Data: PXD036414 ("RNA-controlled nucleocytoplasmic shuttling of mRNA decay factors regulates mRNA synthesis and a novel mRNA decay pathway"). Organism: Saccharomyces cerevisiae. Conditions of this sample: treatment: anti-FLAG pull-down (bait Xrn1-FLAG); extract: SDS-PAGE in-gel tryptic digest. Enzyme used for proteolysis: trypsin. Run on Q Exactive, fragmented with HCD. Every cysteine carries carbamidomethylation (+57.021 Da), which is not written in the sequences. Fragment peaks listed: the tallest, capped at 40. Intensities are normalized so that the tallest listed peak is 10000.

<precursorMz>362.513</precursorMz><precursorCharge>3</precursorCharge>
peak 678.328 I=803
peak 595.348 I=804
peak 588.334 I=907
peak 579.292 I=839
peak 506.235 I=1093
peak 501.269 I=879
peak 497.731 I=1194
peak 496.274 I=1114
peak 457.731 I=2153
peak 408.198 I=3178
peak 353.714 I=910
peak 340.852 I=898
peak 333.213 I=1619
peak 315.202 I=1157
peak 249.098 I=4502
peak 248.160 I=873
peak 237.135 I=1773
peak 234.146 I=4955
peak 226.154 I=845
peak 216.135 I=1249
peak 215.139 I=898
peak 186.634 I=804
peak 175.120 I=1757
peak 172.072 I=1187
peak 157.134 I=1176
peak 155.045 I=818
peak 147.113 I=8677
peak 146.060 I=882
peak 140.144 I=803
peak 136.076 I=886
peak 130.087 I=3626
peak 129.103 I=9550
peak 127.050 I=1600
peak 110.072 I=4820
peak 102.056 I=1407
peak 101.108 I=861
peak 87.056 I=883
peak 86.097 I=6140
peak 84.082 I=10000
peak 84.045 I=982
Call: GNVHEDTVSK, very strong, 99%
Mods: none
Calculated mass: 1084.5149 Da
Share of listed intensity explained: 66%
Protein: EH domain-containing and endocytosis protein 1 (EDE1, P34216)
Fragment annotation:
imm E-H2O	84.045
imm K-NH3	84.082
imm N	87.056
imm K	101.108
imm E	102.056
imm H	110.072
y1-H2O	129.103
y1-NH3	130.087
y1	147.113
b2-NH3	155.045
b2	172.072
y2-H2O	216.135
y2	234.146
y3-H2O	315.202
y3	333.213
b4	408.198
y8^2+	457.731
y9-NH3^2+	506.235
y6	678.328